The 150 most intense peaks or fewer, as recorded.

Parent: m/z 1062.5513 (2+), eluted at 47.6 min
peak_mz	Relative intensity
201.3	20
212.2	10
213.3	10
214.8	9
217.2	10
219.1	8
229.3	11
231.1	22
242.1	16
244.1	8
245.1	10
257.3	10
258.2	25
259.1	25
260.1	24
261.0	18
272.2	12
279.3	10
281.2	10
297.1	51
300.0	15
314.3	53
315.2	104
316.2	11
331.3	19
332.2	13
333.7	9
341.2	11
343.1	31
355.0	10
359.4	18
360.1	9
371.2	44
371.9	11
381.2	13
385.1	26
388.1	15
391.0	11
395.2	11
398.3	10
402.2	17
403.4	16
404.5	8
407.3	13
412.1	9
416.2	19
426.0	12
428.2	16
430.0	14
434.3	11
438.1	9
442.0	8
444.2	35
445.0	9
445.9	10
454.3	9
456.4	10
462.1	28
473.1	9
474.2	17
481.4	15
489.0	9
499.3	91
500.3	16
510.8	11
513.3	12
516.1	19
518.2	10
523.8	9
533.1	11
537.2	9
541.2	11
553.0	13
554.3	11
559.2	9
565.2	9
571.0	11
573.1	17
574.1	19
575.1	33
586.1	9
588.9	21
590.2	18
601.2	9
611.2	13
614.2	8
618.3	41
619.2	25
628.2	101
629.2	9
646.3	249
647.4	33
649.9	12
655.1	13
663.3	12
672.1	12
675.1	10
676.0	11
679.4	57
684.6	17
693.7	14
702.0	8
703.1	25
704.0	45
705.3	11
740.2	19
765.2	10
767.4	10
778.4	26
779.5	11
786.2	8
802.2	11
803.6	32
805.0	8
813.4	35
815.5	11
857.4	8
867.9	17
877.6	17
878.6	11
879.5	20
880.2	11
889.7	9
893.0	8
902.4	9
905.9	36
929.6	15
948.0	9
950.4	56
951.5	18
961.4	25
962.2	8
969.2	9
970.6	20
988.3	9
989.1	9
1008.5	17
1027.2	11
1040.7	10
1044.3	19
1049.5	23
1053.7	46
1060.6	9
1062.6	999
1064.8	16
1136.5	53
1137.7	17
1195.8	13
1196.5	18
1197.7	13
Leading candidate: ALEGKFPNMSVATVYNNLR
Chance of being right: 0.99
Close rivals: -
Calculated mass: 2123.0834 Da
Error: +2.2 ppm
Matched intensity: 28%
Protein: Peroxide operon regulator (perR, P71086)
Fragment assignments:
- b3, 314.3
- a4, 343.1
- b4, 371.2
- y3-NH3, 385.1
- y3, 402.2
- b5, 499.3
- b5+i, 500.3
- a6, 618.3
- b6-H2O, 628.2
- b6-H2O+i, 629.2
- b6, 646.3
- b6+i, 647.4
- y5, 679.4
- y6, 778.4
- y6+i, 779.5
- y14(2+), 813.4
- b8, 857.4
- y7, 879.5
- y16(2+), 905.9
- y8, 950.4
- y8+i, 951.5
- y9, 1049.5
- precursor-H2O(2+), 1053.7
- y10, 1136.5

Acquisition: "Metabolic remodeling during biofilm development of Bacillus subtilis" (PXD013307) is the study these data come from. The analysed material came from Bacillus subtilis subsp. subtilis NCIB 3610 = ATCC 6051 = DSM 10. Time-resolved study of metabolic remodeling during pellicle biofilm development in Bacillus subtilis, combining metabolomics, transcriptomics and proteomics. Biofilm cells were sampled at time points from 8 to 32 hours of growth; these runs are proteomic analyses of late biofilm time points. Conditions of this sample: strain: NCIB 3610; material: pellicle biofilm cells; time: 32 h. The proteins had been digested by trypsin. The peptide ions were fragmented by HCD. MS2 resolution: low (0.5 m/z tolerance).